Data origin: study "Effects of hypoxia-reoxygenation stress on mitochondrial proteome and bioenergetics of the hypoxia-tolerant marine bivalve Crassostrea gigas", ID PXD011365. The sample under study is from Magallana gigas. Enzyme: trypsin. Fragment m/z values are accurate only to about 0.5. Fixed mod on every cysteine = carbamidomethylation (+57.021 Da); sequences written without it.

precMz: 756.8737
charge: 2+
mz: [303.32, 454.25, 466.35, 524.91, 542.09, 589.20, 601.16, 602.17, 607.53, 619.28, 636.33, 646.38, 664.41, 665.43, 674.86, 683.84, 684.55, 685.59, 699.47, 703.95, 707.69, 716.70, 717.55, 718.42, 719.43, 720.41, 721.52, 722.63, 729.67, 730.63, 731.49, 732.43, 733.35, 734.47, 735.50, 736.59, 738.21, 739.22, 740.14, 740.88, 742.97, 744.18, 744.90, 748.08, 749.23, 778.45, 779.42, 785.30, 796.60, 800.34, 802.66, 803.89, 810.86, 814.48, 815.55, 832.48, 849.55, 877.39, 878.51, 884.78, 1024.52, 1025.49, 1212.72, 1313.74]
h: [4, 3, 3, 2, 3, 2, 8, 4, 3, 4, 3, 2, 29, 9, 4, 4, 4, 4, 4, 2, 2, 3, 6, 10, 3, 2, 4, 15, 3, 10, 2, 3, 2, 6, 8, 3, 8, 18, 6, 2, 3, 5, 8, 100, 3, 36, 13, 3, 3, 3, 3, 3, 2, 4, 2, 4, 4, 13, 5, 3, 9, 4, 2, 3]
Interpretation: QATSTFVNPTYRQ
Estimated confidence: very strong
Molecular formula: C66H101N19O22
Error: -2.6 ppm
Intensity explained: 60%
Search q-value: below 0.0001
Stretches of unproven order: Q1-A2, S4-T5, P9-T10, R12-Q13
Fragment annotation: 748.08: precursor-H2O 2+, 778.45: y6, 664.41: y5, 877.39: y7, 779.42: y6 isotope, 718.42: b7-NH3, 665.43: y5 isotope, 1024.52: y8, 735.50: b7, 717.55: b7-H2O, 878.51: y7 isotope, 832.48: b8-NH3, 1025.49: y8 isotope, 849.55: b8, 619.28: b6-NH3, 303.32: y2, 736.59: b7 isotope, 636.33: b6, 1313.74: y11, 466.35: y3, 719.43: b7-NH3 isotope, 646.38: y5-H2O, 1212.72: y10